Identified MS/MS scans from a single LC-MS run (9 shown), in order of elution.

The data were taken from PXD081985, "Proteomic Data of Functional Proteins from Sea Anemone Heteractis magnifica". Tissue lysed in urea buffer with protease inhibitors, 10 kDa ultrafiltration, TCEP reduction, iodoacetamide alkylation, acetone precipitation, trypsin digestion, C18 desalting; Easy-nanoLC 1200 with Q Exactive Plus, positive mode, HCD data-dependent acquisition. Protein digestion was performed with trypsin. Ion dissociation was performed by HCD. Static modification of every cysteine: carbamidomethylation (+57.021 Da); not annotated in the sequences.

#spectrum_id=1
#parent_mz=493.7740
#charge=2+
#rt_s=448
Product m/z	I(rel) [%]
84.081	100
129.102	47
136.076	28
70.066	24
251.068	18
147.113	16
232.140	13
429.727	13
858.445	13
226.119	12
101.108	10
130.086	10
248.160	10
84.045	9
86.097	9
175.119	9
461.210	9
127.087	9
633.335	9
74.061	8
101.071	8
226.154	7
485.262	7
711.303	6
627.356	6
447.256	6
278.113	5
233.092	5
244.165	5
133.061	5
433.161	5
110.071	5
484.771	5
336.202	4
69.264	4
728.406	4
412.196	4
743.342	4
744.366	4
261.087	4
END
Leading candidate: KPQWAQTK
Confidence in the match: secure
Molecular formula: C45H71N13O12; Bonds covered: 6 of 7; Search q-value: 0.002
Peaks accounted for:
immonium K-NH3 84.08
y1-H2O 129.10
immonium P 70.07
y1 147.11
y7^2+ 429.73
y7 858.45
a1 101.11
y1-NH3 130.09
y2 248.16
immonium Q-NH3 84.05
y5 633.34
immonium T 74.06
immonium Q 101.07
b2 226.15
prec-NH3^2+ 485.26
y4 447.26
prec-H2O^2+ 484.77
b3-H2O 336.20
int(PQW) 412.20
y6-NH3 744.37

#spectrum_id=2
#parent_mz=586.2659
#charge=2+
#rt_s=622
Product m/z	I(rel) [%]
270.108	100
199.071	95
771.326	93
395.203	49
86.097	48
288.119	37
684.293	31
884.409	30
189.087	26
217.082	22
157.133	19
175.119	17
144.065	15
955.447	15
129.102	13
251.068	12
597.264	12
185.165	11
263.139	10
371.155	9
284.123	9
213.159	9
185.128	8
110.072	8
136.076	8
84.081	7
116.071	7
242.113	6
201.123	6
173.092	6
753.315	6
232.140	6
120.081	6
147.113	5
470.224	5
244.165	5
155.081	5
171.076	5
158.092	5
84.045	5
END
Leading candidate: DTALSSSDYGR
Confidence in the match: secure
Molecular formula: C47H74N14O21; Bonds covered: 8 of 10; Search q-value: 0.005
Peaks accounted for:
b3-H2O 270.11
b2-H2O 199.07
y7 771.33
y3 395.20
immonium L/I 86.10
b3 288.12
y6 684.29
y8 884.41
a2 189.09
b2 217.08
int(AL-CO) 157.13
y1 175.12
y9 955.45
y5 597.26
int(AL) 185.13
immonium Y 136.08
int(LS) 201.12
int(TA) 173.09
y7-H2O 753.32
y2 232.14
b5-H2O 470.22
int(TA-H2O) 155.08
y1-NH3 158.09

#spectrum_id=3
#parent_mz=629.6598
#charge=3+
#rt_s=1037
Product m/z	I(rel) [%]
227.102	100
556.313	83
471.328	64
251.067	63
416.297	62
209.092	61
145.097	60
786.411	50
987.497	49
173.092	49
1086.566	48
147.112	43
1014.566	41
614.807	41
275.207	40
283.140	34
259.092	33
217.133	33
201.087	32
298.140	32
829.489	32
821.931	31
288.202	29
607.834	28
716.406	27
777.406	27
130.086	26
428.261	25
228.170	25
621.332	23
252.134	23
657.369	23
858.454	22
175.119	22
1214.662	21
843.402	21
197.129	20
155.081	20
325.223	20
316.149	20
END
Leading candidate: [+42.0106]-TTAEEVKVEEEEPVKK
Confidence in the match: secure
Molecular formula: C81H135N19O32; Bonds covered: 10 of 15; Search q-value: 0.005
Peaks accounted for:
b2-H2O 227.10
y4 471.33
int(TA-CO) 145.10
y13^2+ 786.41
y8 987.50
int(TA) 173.09
y9 1086.57
y1 147.11
y2 275.21
int(EE) 259.09
int(AE) 201.09
b3-H2O 298.14
y14^2+ 821.93
y10^2+ 607.83
y13-H2O^2+ 777.41
y1-NH3 130.09
int(VK) 228.17
y11^2+ 657.37
y7 858.45
y10 1214.66
int(PV) 197.13
int(TA-H2O) 155.08
int(PVK) 325.22
b3 316.15

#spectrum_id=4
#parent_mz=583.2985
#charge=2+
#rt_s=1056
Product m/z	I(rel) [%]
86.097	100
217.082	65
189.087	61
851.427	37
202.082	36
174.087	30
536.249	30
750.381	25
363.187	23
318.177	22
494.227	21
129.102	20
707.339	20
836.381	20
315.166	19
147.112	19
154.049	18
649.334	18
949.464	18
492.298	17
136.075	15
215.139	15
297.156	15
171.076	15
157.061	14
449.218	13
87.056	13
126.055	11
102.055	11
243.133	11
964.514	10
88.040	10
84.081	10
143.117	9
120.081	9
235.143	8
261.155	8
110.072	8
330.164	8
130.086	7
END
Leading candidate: NSLTTLSMGGGK
Confidence in the match: secure
Molecular formula: C47H84N14O18S; Bonds covered: 9 of 11; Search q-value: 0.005
Peaks accounted for:
immonium L/I 86.10
y9 851.43
b2 202.08
a2 174.09
y6 536.25
y8 750.38
y4 318.18
y1-H2O 129.10
b3 315.17
y1 147.11
y7 649.33
int(LT) 215.14
b3-H2O 297.16
y5 449.22
a1 87.06
y10 964.51
immonium K-NH3 84.08
y3 261.16
y1-NH3 130.09

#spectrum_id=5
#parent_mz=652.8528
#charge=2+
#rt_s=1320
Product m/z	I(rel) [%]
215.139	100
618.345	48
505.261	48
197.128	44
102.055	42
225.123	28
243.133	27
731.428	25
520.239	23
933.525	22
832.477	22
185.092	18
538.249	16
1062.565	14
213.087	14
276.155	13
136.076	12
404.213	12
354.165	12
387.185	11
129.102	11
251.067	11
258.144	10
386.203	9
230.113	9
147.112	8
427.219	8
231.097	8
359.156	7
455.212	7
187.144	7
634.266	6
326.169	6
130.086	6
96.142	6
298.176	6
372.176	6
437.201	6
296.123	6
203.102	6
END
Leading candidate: ELETTIITQEK
Confidence in the match: secure
Molecular formula: C56H97N13O22; Bonds covered: 9 of 10; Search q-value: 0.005
Peaks accounted for:
a2 215.14
y5 618.35
y4 505.26
a1 102.06
b2-H2O 225.12
b2 243.13
y6 731.43
y8 933.53
y7 832.48
int(TT-H2O) 185.09
y9 1062.57
int(ET-H2O) 213.09
y2 276.16
y3 404.21
b3-H2O 354.17
y3-NH3 387.19
y1-H2O 129.10
y2-H2O 258.14
y3-H2O 386.20
int(TQ) 230.11
y1 147.11
int(ET) 231.10
int(TQE) 359.16
b4-H2O 455.21
y1-NH3 130.09
b3 372.18
int(TT) 203.10

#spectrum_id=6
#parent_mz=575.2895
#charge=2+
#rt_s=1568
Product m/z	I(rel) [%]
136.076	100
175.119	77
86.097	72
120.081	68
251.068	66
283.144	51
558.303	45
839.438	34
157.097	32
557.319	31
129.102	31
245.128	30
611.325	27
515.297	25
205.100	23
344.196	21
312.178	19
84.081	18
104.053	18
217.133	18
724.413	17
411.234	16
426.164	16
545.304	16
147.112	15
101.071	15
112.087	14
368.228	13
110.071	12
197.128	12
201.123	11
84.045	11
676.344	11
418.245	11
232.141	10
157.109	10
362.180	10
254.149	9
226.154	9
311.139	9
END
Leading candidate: YFDLGLEHR
Confidence in the match: secure
Molecular formula: C53H76N14O15; Bonds covered: 5 of 8; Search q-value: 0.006
Peaks accounted for:
immonium Y 136.08
y1 175.12
immonium L/I 86.10
immonium F 120.08
a2 283.14
y7 839.44
y5 611.33
y2 312.18
y6 724.41
b3 426.16
immonium R-NH3 112.09
immonium H 110.07
immonium E-H2O 84.05
y1-H2O 157.11
b2 311.14

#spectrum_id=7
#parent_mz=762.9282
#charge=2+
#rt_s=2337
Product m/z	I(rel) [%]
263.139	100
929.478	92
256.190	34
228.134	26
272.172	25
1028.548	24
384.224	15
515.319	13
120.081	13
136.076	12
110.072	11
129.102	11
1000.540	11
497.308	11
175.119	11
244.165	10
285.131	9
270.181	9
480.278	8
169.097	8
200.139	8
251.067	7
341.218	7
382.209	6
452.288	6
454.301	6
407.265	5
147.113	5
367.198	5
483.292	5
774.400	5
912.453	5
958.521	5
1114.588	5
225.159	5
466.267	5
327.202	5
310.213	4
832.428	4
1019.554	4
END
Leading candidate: GVINIVPGSGSVVGNR
Confidence in the match: probable
Molecular formula: C65H113N21O21; Bonds covered: 6 of 15; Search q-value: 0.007
Peaks accounted for:
y10 929.48
y11 1028.55
b4 384.22
a2 129.10
b5 497.31
y1 175.12
b3 270.18
b5-NH3 480.28
int(INI) 341.22
b4-NH3 367.20
y10-NH3 912.45
int(VIN) 327.20
int(IVP) 310.21
y9 832.43

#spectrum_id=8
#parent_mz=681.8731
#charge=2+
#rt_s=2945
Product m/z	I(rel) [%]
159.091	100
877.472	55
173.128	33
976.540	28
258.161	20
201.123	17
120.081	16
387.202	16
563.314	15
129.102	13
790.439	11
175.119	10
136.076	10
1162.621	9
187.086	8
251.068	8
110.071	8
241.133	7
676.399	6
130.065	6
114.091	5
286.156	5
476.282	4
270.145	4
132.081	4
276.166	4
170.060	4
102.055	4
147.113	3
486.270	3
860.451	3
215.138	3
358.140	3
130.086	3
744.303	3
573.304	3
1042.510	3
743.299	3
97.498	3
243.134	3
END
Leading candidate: SLWVSNLSSITR
Confidence in the match: secure
Molecular formula: C60H99N17O19; Bonds covered: 9 of 11; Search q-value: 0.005
Peaks accounted for:
immonium W 159.09
y8 877.47
a2 173.13
y9 976.54
int(WV-CO) 258.16
b2 201.12
b3 387.20
y5 563.31
y7 790.44
y1 175.12
y10 1162.62
y6 676.40
int(WV) 286.16
y4 476.28
y2 276.17
b4 486.27
y8-NH3 860.45
int(IT) 215.14
b5 573.30

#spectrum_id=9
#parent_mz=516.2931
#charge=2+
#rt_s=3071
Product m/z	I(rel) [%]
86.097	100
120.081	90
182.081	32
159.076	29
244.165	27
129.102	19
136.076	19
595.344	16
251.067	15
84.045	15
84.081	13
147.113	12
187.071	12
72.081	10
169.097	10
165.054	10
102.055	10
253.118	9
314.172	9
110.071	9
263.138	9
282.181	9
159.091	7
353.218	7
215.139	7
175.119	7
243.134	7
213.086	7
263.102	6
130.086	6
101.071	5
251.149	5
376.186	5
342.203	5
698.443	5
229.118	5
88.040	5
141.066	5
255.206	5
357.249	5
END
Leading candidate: DAFDILLPK
Confidence in the match: secure
Molecular formula: C49H78N10O14; Bonds covered: 5 of 8; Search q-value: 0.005
Peaks accounted for:
immonium L/I 86.10
immonium F 120.08
a2 159.08
y2 244.17
y1-H2O 129.10
immonium K-NH3 84.08
y1 147.11
b2 187.07
int(FD) 263.10
y1-NH3 130.09
int(FDI) 376.19
int(DIL) 342.20
y6 698.44
int(DI) 229.12
a1 88.04
y3 357.25